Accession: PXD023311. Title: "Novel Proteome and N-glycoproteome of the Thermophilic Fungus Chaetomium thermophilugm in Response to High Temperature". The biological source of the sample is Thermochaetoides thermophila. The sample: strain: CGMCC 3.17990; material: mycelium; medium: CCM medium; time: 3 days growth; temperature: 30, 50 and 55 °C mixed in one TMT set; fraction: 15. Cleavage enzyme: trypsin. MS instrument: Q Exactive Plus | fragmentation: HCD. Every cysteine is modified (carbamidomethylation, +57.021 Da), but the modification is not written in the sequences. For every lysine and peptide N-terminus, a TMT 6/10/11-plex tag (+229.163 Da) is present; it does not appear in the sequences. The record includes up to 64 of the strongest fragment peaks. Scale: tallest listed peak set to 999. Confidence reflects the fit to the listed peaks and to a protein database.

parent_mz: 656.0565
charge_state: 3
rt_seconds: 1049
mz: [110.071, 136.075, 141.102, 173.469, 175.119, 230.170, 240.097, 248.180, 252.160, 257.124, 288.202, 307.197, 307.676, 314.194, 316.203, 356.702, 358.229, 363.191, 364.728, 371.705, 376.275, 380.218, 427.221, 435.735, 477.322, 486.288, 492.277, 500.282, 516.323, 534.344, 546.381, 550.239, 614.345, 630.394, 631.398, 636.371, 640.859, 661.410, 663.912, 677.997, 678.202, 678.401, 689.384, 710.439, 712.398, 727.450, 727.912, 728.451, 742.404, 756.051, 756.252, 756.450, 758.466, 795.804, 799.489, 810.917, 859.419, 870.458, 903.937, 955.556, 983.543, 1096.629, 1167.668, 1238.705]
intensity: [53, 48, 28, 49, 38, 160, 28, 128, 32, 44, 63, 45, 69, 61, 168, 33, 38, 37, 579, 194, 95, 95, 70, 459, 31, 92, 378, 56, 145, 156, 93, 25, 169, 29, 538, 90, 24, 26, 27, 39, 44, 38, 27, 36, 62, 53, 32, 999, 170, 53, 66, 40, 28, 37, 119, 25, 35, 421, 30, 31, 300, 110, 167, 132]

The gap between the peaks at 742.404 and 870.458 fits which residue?
A difference of 128.054 is observed; it matches glutamine (Q), residue mass 128.059.

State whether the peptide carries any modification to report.
Negative.

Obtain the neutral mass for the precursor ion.
Subtract 1.00728 from the m/z and multiply the result by 3: 1965.148 Da.

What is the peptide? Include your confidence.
{"QQQQQLLAAPPGTK": "high"}

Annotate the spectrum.
m/z 230.170: intact tag
m/z 257.124: int QQ
m/z 307.197: y4-18^2
m/z 316.203: y4^2
m/z 358.229: b1
m/z 364.728: y5^2
m/z 376.275: y1
m/z 477.322: y2
m/z 486.288: b2
m/z 534.344: y3
m/z 614.345: b3
m/z 631.398: y4
m/z 710.439: y5-18
m/z 728.451: y5
m/z 742.404: b4
m/z 799.489: y6
m/z 870.458: b5
m/z 955.556: a6
m/z 983.543: b6
m/z 1096.629: b7
m/z 1167.668: b8
m/z 1238.705: b9